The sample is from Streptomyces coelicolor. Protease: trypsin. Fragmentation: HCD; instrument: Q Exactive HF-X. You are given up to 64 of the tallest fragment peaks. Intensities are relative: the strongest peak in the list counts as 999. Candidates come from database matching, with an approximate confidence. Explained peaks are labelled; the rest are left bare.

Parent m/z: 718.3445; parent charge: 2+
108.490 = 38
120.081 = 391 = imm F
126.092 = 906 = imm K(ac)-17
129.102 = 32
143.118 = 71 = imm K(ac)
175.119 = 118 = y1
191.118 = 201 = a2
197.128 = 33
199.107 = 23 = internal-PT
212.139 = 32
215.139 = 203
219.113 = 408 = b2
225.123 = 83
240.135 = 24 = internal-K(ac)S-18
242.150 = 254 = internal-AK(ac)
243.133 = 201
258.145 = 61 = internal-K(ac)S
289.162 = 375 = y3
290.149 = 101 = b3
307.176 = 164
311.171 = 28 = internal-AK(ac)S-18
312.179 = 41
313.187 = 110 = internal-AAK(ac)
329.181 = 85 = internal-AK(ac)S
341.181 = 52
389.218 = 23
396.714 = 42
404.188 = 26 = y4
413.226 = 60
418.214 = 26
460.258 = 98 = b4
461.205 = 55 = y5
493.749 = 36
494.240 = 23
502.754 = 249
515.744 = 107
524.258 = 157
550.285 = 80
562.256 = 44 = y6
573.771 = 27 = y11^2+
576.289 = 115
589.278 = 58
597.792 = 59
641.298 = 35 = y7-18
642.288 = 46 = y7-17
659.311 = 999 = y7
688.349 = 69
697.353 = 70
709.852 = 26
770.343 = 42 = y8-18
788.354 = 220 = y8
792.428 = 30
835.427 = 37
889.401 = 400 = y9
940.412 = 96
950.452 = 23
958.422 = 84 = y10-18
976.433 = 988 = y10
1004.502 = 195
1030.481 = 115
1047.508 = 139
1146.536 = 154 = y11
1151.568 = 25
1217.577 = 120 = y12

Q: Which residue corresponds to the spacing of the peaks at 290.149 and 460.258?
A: It works out to 170.109, which fits lysine (K) with acetylation (residue mass 170.106).

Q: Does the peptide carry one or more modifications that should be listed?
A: Yes, it carries acetylation on K4.

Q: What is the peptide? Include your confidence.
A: FAAK(ac)STEPTGDGGR
Estimated confidence: 0.99

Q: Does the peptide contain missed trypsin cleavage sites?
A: None were missed.

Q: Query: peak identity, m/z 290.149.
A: The ion b3 accounts for m/z 290.149: the first 3 residues (FAA), charge 1+.

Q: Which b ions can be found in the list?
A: b2, b3 and b4.